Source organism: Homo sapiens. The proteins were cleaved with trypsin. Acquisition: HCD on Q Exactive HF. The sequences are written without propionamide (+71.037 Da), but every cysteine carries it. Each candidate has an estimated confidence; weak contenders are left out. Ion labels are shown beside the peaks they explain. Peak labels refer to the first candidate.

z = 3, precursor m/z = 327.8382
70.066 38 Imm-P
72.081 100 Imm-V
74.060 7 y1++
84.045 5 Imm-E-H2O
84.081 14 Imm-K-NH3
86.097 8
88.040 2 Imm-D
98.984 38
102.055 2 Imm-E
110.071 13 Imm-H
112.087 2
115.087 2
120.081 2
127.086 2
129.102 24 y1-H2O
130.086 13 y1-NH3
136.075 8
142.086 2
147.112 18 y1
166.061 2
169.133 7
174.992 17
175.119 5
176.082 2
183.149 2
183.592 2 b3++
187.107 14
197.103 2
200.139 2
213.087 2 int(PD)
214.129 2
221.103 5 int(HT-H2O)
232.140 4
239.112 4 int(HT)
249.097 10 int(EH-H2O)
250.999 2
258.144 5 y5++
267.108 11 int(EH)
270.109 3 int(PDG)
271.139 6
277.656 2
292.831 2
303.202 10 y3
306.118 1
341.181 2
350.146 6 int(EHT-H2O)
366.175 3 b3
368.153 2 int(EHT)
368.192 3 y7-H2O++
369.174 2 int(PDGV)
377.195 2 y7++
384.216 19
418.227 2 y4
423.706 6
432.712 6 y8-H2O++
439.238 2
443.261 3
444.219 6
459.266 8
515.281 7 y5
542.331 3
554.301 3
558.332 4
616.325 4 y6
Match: VEHTPDGVK
Probability: 99%
Elemental formula: C42H68N12O15; Calculated monoisotopic mass: 980.4927 Da; Precursor mass error: +0.1 ppm